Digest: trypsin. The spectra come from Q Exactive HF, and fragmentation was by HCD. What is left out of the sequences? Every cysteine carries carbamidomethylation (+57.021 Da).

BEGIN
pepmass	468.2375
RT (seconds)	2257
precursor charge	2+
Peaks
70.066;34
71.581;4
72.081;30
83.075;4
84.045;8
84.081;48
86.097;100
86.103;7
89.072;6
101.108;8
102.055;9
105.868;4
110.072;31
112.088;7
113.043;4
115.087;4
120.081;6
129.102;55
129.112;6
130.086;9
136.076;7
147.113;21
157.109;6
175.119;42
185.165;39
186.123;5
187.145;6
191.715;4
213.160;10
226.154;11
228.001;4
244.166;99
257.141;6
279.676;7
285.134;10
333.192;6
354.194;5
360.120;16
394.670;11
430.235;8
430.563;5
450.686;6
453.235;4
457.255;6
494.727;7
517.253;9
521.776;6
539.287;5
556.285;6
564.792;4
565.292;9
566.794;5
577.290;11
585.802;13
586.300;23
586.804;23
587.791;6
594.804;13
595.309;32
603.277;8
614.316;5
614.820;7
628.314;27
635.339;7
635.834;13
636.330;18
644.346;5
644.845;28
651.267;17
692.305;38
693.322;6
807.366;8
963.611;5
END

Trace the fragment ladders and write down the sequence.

The neutral mass is 934.460 Da for the 2+ precursor at m/z 468.2375.

We read the y series from the C-terminus, starting from water plus a proton (19.018):
y1 147.113: +128.095 = K
y2 244.166: +97.053 = P
y 603.277: +359.111 = an unresolved gap
y 807.366: +204.089 = possibly F + G (order not shown)
Delta (MH+ - last y): 128.10 = K

b ladder, starting at 1.007 for a proton, read from the N-terminus:
b2 186.123: +185.116 = possibly G + K (order not shown)
b3 333.192: +147.069 = F
b5 577.290: +244.098 = possibly M(+15.99) + P (order not shown)
b6 692.305: +115.015 = D
Beyond the last b ion, up to the whole peptide (MH+, less water): 225.15 = possibly K + P (order not shown)

The complement of y 807.366 lies 57.01 from b 186.123: G

Together the steps give KGF[244.098 Da]DPK, with each open stretch written as its mass.

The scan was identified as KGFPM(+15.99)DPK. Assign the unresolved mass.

- PM(+15.99): calculated 244.088, observed 244.098
Peptide mass: 934.458 Da (calculated).

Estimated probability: 99%
Assignments:
70.066: P immonium
84.081: K-NH3 immonium
101.108: a_1
120.081: F immonium
129.102: y_1-H2O
130.086: y_1-NH3
147.113: y_1
186.123: b_2
226.154: y_2-H2O
244.166: y_2
333.192: b_3
360.120: int(PM(+15.99)D)
577.290: b_5
603.277: y_5
692.305: b_6
807.366: y_7